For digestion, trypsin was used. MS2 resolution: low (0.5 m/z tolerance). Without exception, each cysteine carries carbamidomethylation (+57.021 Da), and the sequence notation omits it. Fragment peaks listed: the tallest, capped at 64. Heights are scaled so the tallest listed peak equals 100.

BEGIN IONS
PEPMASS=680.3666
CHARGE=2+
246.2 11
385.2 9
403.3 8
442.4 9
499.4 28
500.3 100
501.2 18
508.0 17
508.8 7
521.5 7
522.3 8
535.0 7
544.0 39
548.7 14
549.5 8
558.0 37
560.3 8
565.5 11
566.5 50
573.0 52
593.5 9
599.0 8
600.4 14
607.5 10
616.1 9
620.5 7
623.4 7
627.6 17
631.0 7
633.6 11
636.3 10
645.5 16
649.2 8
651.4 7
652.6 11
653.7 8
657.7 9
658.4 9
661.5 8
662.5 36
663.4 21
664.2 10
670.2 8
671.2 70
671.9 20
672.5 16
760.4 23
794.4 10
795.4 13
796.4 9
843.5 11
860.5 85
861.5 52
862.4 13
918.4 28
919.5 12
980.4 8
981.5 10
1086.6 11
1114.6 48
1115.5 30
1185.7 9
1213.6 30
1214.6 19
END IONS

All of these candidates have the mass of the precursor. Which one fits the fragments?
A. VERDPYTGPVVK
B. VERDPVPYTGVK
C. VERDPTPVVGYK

The answer is A. Per candidate, the matched b and y ions number 16 for A, 11 for B and 10 for C.

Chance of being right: 0.99
Fragment annotation: 246.2 is y2, 385.2 is b3, 442.4 is y4, 499.4 is y5, 500.3 is b4, 501.2 is b4 isotope, 558.0 is b10^2, 566.5 is y10^2, 600.4 is y6, 607.5 is b11^2, 631.0 is y11^2, 671.2 is parent-H2O^2, 760.4 is b6, 843.5 is y8-NH3 or b7-H2O, 860.5 is y8, 918.4 is b8, 919.5 is b8 isotope, 1086.6 is a10, 1114.6 is b10, 1115.5 is b10 isotope, 1213.6 is b11, 1214.6 is b11 isotope